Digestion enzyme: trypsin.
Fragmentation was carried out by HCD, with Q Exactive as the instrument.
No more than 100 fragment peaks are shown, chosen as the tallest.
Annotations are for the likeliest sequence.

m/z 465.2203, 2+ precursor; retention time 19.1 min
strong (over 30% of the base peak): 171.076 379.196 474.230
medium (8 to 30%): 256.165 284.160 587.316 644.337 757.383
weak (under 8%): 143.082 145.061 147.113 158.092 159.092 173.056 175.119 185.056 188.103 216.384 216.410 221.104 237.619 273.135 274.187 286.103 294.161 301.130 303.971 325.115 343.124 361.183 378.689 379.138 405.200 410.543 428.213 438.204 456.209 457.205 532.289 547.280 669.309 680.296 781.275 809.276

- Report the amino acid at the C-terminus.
  Arginine, R.

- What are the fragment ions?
  175.119: y1
274.187: y2
547.280: y5
644.337: y6
171.076: b1
286.103: b2
158.092: y1-NH3
143.082: a1
456.209: prec-H2O^2+

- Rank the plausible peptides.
  [Acetyl]-QDPDTGVR
Estimated confidence: confident, 99%

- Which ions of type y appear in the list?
  y1, y2, y5 and y6.

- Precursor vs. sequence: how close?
  Calc. m/z 465.2198, error +1.1 ppm.